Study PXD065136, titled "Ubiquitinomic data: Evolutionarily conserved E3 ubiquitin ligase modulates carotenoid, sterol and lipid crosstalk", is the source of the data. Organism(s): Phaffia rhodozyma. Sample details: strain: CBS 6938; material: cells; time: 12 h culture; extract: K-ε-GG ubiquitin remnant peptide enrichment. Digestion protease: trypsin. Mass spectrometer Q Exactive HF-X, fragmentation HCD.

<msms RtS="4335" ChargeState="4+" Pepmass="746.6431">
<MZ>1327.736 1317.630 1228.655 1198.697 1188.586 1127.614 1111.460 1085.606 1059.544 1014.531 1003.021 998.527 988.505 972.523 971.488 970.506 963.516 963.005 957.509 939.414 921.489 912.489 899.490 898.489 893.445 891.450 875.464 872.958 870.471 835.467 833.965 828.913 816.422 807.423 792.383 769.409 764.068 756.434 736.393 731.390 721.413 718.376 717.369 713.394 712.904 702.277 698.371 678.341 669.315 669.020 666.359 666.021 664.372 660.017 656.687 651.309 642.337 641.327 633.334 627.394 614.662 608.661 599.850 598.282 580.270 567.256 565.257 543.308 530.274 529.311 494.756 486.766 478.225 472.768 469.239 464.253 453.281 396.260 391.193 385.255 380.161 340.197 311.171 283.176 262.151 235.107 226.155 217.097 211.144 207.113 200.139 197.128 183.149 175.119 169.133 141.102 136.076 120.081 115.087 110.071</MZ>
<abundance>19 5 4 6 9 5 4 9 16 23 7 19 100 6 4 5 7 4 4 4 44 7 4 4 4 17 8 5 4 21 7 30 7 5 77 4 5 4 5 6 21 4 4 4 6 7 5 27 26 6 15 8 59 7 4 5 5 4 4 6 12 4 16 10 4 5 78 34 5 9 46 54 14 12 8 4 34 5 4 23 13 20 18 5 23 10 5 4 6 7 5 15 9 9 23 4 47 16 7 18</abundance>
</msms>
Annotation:
y1	175.12
y2	262.15
y3	391.19
y4	478.23
y5	565.26
y6	678.34
y7	792.38
y8	891.45
y9	988.51
y9++	494.76
y10	1059.54
y10++	530.27
y11	1188.59
y12	1317.63
y14++	828.91
b2	340.20
b3	453.28
b6	736.39
b7	835.47
b8	972.52
b8++	486.77
b9	1085.61
b9++	543.31
b10	1198.70
b10++	599.85
b11	1327.74
b11++	664.37
b12++	712.90
b13++	833.97
b14++	898.49
b15++	963.01
b15+++	642.34
b16++	998.53
b16+++	666.02
b17+++	698.37
b18+++	731.39
b19+++	769.41
int(PV-CO)	169.13
int(PL-CO)	183.15
int(PV)	197.13
int(PL)	211.14
int(PVN)	311.17
int(EPK(gg))	469.24
int(EPK(gg)E)	598.28
int(PDAVHI)	633.33
int(PK(gg)EEA)	669.32
imm H	110.07
b16+++ 13C	666.36
Sequence: K(gg)PLPDAVHILEPK(gg)EEAPVNISSESR
How sure: weak
Precursor neutral mass: 2982.543 Da